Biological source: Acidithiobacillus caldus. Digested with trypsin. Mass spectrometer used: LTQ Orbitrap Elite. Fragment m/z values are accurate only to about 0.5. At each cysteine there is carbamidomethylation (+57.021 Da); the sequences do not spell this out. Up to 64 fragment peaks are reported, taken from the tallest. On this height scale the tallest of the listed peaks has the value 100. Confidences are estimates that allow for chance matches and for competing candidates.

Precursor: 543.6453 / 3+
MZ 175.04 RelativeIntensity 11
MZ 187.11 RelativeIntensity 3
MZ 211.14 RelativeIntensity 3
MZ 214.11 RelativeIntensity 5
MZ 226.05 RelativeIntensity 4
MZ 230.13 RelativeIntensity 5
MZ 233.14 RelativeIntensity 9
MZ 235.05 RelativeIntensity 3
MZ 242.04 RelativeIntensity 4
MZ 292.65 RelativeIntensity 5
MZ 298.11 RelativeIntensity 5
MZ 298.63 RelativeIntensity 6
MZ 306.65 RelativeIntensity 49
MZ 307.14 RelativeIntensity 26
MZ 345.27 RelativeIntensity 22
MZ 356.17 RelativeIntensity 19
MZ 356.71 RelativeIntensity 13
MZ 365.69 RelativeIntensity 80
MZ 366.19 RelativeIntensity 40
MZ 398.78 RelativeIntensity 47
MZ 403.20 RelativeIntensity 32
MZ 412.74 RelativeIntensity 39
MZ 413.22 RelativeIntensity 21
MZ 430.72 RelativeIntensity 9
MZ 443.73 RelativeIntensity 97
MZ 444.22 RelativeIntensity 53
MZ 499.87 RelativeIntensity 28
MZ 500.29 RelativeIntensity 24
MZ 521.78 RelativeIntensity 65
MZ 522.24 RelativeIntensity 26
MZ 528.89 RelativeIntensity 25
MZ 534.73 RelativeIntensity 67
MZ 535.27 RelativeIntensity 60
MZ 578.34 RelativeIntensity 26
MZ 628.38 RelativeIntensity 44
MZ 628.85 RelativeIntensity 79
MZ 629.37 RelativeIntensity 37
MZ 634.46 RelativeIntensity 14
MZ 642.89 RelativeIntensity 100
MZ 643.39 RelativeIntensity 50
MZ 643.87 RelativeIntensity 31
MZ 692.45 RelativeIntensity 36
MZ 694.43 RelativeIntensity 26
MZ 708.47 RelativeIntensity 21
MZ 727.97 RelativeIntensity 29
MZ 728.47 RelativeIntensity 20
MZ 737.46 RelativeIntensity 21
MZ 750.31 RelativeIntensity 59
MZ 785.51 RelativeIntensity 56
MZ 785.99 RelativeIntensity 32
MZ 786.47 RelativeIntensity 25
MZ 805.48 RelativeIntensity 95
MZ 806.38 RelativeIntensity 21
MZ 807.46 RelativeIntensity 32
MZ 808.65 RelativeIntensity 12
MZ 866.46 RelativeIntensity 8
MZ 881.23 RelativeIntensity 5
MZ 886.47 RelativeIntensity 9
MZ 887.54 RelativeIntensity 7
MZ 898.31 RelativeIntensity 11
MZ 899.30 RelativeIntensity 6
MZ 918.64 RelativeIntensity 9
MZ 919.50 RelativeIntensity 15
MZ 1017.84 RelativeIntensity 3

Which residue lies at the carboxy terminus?
R, arginine.

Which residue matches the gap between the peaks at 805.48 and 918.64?
Observed difference: 113.16. Matching residue: leucine or isoleucine (L/I). Residue mass: 113.08.

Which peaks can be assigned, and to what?
y1 175.04, b2 214.11, b4(2+) 242.04, b5(2+) 306.65, y3 345.27, b6(2+) 356.17, y7(2+) 403.20, b7(2+) 412.74, y9-18(2+) 500.29, b10(2+) 578.34, b11(2+) 642.89, b12(2+) 692.45, b6-17 694.43, y6 or y12(2+) 708.47, b13(2+) or y13-18(2+) 727.97, y7 805.48, y7 isotope 806.38, y8 918.64

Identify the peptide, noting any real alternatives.
1. RGRIEVLPYAEVAR | confident

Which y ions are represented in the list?
y1, y3, y7 and y8.

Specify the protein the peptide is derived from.
CBS domain-containing protein (BAE30_15765, A0A1E7YRX3), residues 117 to 130 (shared; other genes: 1).

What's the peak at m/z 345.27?
mz=345.27; ion=y3; description=the last 3 residues (VAR), charge 1+